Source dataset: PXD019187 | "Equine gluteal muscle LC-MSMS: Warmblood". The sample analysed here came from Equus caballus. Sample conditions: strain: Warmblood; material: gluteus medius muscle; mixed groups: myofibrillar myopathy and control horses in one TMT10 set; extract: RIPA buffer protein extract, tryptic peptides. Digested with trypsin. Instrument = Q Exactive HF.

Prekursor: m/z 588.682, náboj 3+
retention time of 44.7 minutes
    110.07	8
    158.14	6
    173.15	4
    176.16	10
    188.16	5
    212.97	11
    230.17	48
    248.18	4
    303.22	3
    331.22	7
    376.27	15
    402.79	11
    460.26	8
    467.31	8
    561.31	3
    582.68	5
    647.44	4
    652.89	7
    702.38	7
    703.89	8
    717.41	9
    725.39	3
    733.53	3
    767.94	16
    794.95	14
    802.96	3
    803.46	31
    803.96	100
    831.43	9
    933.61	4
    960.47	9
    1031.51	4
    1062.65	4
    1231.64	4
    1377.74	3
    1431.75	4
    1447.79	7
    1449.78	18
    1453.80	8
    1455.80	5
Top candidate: [TMT6plex]-TEELEEAK[TMT6plex]K[TMT6plex]
Confidence: 99%
PTMs: a TMT 6/10/11-plex tag on the N-terminus, a TMT 6/10/11-plex tag on K8 and a TMT 6/10/11-plex tag on K9
Calculated monoisotopic mass: 1763.0285 Da
Explained intensity: 37%
Bonds covered: 7 of 8
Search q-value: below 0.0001
Measured neutral mass: 1763.024 Da
Order taken from the database: E3-L4
What each peak is:
ion	m/z
cleaved tag	230.17
a1	303.22
b1	331.22
y1	376.27
y3++	402.79
b2	460.26
y4++	467.31
a3	561.31
p-H2O+++	582.68
y7++	652.89
b4	702.38
y8++	717.41
y2	733.53
b5	831.43
y4	933.61
b6	960.47
b7	1031.51
y5	1062.65